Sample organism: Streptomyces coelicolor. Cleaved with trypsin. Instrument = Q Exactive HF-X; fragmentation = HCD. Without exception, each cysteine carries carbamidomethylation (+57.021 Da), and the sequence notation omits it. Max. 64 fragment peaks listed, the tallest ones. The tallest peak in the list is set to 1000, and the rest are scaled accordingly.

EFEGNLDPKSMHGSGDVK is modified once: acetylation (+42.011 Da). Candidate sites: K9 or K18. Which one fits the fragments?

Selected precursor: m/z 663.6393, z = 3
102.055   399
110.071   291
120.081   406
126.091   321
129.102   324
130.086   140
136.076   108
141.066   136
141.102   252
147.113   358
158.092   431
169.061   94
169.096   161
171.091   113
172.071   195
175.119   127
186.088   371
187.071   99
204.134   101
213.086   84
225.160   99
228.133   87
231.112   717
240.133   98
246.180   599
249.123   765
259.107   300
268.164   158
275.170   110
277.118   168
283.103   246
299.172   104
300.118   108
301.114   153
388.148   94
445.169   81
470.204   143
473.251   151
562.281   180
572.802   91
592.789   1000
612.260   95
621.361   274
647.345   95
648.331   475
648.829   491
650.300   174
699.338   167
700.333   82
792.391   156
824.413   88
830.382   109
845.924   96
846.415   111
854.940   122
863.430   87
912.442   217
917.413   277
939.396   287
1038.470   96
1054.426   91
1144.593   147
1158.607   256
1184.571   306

The site is K9, that is, EFEGNLDPK[Acetyl]SMHGSGDVK. The assignment to K9 agrees with y1 at 147.113, y2 at 246.180 and y9 at 917.413, while the assignment to K18 does not.

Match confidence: 99%
Labelled peaks: 592.789 = y11++ | 249.123 = a2 | 246.180 = y2 | 120.081 = immonium F | 102.055 = a1 | 147.113 = y1 | 129.102 = y1-H2O | 126.091 = immonium K(ac)-NH3 | 1184.571 = y11 | 259.107 = b2-H2O | 110.071 = immonium H | 917.413 = y9 | 283.103 = internal EGN-H2O | 172.071 = internal GN | 562.281 = y6 | 650.300 = y12++ | 277.118 = b2 | 699.338 = y7 | 268.164 = internal PK[Acetyl] | 301.114 = internal EGN | 130.086 = y1-NH3 | 830.382 = y8 | 187.071 = internal EG | 169.061 = internal EG-H2O | 388.148 = b3-H2O | 228.133 = internal NL | 213.086 = internal DP | 445.169 = b4-H2O